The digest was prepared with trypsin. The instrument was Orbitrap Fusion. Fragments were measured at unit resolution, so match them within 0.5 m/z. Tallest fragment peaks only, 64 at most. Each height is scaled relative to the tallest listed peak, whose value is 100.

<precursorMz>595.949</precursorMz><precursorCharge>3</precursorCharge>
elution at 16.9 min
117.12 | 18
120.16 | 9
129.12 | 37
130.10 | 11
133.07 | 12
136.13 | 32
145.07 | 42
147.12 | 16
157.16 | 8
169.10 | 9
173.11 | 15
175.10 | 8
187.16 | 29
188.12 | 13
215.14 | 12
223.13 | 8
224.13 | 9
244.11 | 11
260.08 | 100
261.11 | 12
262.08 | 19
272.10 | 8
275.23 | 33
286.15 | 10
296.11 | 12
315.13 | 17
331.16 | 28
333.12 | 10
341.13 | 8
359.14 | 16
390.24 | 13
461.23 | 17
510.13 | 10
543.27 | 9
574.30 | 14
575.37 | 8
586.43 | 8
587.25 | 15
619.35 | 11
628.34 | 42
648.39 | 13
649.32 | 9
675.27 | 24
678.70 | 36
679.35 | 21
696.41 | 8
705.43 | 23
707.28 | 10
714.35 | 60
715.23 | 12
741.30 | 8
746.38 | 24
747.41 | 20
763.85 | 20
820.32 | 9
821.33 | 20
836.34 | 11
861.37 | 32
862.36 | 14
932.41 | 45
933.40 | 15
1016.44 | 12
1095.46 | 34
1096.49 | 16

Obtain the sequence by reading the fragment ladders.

Charge 3+ and m/z 595.949 put the neutral mass of the precursor at 1784.825 Da.

y ions, from the C-terminus, starting at water plus a proton (19.018):
y1 147.12: +128.10 = K/Q
y2 275.23: +128.11 = K/Q
y3 390.24: +115.01 = D
y4 461.23: +70.99 = A
y5 574.30: +113.07 = L/I
y6 675.27: +100.97 = T
y7 746.38: +71.11 = A
y8 861.37: +114.99 = D
y9 932.41: +71.04 = A
y10 1095.46: +163.05 = Y
Whole peptide (MH+) minus the last y ion: 690.37 = residues not identified by this step

Starting from a proton (1.007), the b series reads from the N-terminus:
b2 145.07: +144.06 = a gap consistent with G + S
b3 260.08: +115.01 = D
b4 359.14: +99.06 = V

Joining the ladders at b 359.14 and y 1095.46: 332.24 = residues not identified by this step

Partial sequence: <gap 144.06>DV<gap 332.24>YADATLAD(K/Q)(K/Q). L is written for L/I.

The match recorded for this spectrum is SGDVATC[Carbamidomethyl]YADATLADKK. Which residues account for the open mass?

144.06 = SG (calculated 144.053)
332.24 = ATC[Carbamidomethyl] (calculated 332.115)
The peptide's calculated mass is 1784.825 Da.

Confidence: confident, 99%
Identified fragments:
* 129.12 = y1-H2O
* 136.13 = imm Y
* 145.07 = b2
* 147.12 = y1
* 260.08 = b3
* 275.23 = y2
* 341.13 = b4-H2O
* 359.14 = b4
* 390.24 = y3
* 461.23 = y4
* 574.30 = y5
* 628.34 = y11++
* 675.27 = y6
* 678.70 = y12++
* 714.35 = y13++
* 746.38 = y7
* 763.85 = y14++
* 820.32 = b16++
* 821.33 = y15++
* 861.37 = y8
* 862.36 = y8 M+1
* 932.41 = y9
* 933.40 = y9 M+1
* 1095.46 = y10
* 1096.49 = y10 M+1